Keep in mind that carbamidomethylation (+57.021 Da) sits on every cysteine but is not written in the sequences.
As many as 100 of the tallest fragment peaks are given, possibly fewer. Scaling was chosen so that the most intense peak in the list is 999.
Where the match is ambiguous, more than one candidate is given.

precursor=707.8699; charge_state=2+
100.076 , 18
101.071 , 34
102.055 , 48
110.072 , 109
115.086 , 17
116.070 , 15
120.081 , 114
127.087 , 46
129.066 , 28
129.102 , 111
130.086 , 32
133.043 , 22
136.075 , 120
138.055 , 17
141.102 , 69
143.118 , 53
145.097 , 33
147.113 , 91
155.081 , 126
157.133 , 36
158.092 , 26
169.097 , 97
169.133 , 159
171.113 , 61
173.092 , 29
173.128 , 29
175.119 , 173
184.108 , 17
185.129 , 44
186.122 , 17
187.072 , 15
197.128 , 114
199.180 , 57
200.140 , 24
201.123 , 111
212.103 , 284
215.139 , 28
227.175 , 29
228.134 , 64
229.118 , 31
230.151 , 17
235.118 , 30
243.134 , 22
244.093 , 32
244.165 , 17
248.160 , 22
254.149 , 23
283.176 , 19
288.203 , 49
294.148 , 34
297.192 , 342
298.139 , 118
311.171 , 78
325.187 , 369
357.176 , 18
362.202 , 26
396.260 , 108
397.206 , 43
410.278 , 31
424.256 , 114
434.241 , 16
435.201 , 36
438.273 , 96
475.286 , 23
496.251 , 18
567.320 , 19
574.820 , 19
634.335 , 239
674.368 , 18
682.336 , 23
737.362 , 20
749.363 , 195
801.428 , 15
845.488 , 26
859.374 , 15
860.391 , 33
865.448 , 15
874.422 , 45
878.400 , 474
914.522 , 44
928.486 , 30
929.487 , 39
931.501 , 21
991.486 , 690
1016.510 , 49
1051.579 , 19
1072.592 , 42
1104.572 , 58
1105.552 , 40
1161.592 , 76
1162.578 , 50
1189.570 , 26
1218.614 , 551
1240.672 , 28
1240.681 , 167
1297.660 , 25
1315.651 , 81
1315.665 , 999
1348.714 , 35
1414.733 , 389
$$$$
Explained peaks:
y(1)	175.119
y(2)	288.203
y(5)	634.335
y(6)	749.363
y(7)	878.400
y(8)	991.486
y(8) 2+	496.251
y(9)	1104.572
y(10)	1161.592
y(11)	1218.614
y(12)	1315.665
b(2)	197.128
b(3)	254.149
b(4)	311.171
b(5)	424.256
y(1)-NH3	158.092
y(7)-H2O	860.391
y(12)-H2O	1297.660
a(2)	169.133
a(4)	283.176
a(5)	396.260
parent	1414.733
int PG-CO	127.087
int GI-CO	143.118
int PG	155.081
int GI	171.113
int II-CO	199.180
int PGG	212.103
int IE-CO	215.139
int II	227.175
int GGI	228.134
int IE	243.134
int PGGI	325.187
int PGGII	438.273
immonium E	102.055
immonium C(cam)	133.043
Call: VPGGIIEDSCVLR (very strong, 99%)
Monoisotopic mass: 1413.7286 Da; Matched intensity: 67%; Bond coverage: 10 of 12; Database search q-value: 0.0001; Protein's organism: Danio rerio; Measured neutral mass: 1413.725 Da; Stretches of unproven order: S9-V11

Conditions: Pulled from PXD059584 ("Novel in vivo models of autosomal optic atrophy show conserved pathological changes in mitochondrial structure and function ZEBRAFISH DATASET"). The specimen is from Danio rerio. Recorded for this sample: material: larval heads. Protease for the digest: trypsin. MS used: Q Exactive. These are deconvoluted peaks, so an ion of higher charge, the precursor included, can appear at its 1+ m/z.